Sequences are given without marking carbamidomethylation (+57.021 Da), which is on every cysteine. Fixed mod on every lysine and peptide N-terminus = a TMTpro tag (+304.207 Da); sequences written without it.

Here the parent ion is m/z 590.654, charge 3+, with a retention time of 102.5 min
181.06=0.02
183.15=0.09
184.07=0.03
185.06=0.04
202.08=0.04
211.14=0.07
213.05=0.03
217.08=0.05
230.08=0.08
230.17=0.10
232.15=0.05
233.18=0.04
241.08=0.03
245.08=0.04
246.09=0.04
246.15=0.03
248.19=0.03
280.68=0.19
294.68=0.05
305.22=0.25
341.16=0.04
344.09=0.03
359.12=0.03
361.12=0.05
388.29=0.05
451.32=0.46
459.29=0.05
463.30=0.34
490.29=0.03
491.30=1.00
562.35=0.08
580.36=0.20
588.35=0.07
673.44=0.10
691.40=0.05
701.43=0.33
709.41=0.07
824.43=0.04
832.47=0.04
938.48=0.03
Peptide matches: {"WPLMNDEEK": "99%"}
Modifications: only the fixed ones | Molecular formula: C67[13C]14H126N14[15N]4O23S | Monoisotopic mass: 1768.9315 Da | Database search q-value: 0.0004 | Species: Rattus norvegicus | Neutral mass: 1768.940 Da
Annotated peaks:
mz,ion
451.32,y1
580.36,y2
709.41,y3
824.43,y4
938.48,y5
491.30,b1
588.35,b2
701.43,b3
832.47,b4
562.35,y2-H2O
691.40,y3-H2O
463.30,a1
673.44,a3
183.15,PL-CO internal
202.08,ND-CO internal
211.14,PL internal
217.08,DE-CO internal
230.08,ND internal
245.08,DE internal
246.09,MN internal
359.12,NDE internal
361.12,MND internal
305.22,whole tag

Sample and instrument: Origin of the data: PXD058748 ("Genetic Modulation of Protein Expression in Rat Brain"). Organism: Rattus norvegicus. The sample: material: whole brain. Enzyme used for proteolysis: trypsin. The measurements used Orbitrap Fusion as the mass spectrometer and HCD for fragmentation.